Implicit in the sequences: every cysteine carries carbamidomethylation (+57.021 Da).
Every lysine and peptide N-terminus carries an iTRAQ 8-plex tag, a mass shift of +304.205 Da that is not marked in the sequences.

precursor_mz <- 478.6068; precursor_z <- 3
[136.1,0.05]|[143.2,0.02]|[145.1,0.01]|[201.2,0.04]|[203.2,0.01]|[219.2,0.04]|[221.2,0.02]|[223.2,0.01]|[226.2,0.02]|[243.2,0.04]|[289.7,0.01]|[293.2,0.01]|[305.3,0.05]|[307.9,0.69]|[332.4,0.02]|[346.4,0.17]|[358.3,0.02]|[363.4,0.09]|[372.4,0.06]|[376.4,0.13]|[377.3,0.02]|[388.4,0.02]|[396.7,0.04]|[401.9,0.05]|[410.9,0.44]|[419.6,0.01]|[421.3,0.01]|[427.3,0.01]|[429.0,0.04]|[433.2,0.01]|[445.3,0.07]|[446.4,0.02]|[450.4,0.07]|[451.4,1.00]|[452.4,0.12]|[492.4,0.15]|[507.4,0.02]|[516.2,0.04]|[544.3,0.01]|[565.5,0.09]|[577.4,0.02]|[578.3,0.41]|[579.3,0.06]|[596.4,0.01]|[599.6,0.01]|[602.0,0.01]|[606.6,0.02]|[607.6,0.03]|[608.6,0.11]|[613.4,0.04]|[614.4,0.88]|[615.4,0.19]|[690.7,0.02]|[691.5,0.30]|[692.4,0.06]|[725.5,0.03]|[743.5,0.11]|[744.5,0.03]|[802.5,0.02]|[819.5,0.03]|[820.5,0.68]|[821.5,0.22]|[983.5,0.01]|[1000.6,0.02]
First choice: ASDLEYK (99%)
Elemental formula: C50[13C]14H104N14[15N]2O20; Mass error: -2.6 ppm; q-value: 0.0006; Precursor neutral mass: 1432.799 Da; Residues whose order the peaks leave open: S2-D3
Fragment annotation: 451.4 [y1], 614.4 [y2], 307.9 [y2++], 743.5 [y3], 372.4 [y3++], 429.0 [y4++], 376.4 [b1], 578.3 [b3], 691.5 [b4], 346.4 [b4++], 820.5 [b5], 410.9 [b5++], 492.4 [b6++], 725.5 [y3-H2O], 445.3 [b2-H2O], 802.5 [b5-H2O], 401.9 [b5-H2O++], 136.1 [immonium Y], 377.3 [b1 M+1], 446.4 [b2-H2O M+1], 452.4 [y1 M+1], 579.3 [b3 M+1], 615.4 [y2 M+1], 692.4 [b4 M+1], 744.5 [y3 M+1], 821.5 [b5 M+1]

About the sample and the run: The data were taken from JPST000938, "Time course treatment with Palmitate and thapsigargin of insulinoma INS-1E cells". The sample was taken from Rattus rattus. Recorded for this sample: material: INS-1E insulinoma cells; strain: INS-1E. Digested with trypsin. MS/MS on LTQ Orbitrap Velos, fragmentation by CID. Expect fragment mass errors of up to 0.5 m/z.